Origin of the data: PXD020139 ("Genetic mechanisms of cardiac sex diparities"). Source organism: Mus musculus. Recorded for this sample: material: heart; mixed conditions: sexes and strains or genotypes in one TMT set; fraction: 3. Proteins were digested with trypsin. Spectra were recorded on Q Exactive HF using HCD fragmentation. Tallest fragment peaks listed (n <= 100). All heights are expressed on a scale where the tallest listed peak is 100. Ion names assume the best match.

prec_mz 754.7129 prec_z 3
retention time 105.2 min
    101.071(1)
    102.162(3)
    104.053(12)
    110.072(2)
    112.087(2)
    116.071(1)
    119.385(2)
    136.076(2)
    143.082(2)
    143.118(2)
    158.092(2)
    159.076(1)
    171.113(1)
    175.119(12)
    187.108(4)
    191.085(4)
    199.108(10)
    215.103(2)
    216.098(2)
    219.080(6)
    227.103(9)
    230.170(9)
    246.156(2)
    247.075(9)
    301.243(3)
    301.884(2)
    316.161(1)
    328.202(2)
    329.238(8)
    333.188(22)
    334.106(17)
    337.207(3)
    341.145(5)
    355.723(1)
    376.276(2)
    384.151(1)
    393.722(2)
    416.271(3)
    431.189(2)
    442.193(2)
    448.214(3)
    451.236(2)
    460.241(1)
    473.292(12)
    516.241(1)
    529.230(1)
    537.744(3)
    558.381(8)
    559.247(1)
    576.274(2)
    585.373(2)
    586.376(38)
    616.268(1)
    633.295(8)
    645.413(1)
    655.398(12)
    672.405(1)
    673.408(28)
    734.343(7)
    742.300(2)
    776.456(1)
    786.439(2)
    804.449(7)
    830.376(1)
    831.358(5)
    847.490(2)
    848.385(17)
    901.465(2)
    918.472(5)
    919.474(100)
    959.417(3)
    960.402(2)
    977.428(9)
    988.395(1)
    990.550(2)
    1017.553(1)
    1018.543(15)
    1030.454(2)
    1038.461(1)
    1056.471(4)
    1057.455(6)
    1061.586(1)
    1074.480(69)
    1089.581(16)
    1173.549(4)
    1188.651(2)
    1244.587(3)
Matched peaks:
y1 +R: 175.119
y2 +A: 246.156
y3 +S: 333.188
y4 +D: 448.214
y5 +Q: 576.274
y6 +G: 633.295
y7 +T: 734.343
y8 +N: 848.385
y9 +E: 977.428
y10 +P: 1074.480
y10(2+): 537.744
y11 +V: 1173.549
y12 +A: 1244.587
b1 +[TMT6plex]-V: 329.238
b2 +S: 416.271
b3 +G: 473.292
b4 +I: 586.376
b5 +S: 673.408
b6 +M: 804.449
b7 +D: 919.474
b8 +V: 1018.543
b9 +A: 1089.581
b10 +V: 1188.651
y1-NH3: 158.092
y3-NH3: 316.161
y4-NH3: 431.189
y4-NH3(2+): 216.098
y5-NH3: 559.247
y6-NH3: 616.268
y8-H2O: 830.376
y8-NH3: 831.358
y9-H2O: 959.417
y9-NH3: 960.402
y10-H2O: 1056.471
y10-NH3: 1057.455
y10-NH3(2+): 529.230
b5-H2O: 655.398
b6-H2O: 786.439
b7-H2O: 901.465
a1: 301.243
a4: 558.381
a5: 645.413
a6: 776.456
a8: 990.550
a9: 1061.586
int GI-CO: 143.118
int TG: 159.076
int GI: 171.113
int DV-CO: 187.108
int SM-CO: 191.085
int PE-CO: 199.108
int DV: 215.103
int SM: 219.080
int PE: 227.103
int MD: 247.075
int SMD: 334.106
int PEN: 341.145
int PENT: 442.193
Imm-Q: 101.071
Imm-M: 104.053
Imm-R-NH3: 112.087
whole tag: 230.170
Best match: [TMT6plex]-VSGISMDVAVPENTGQDSAR (0.99)
Molecular formula: C90[13C]4H157N26[15N]O35S; Monoisotopic mass: 2261.1161 Da; Bond coverage: 19 of 19; Protein: Basement membrane-specific heparan sulfate proteoglycan core protein (Hspg2, E9PZ16); Observed mass: 2261.117 Da; Residues the ladder does not order: none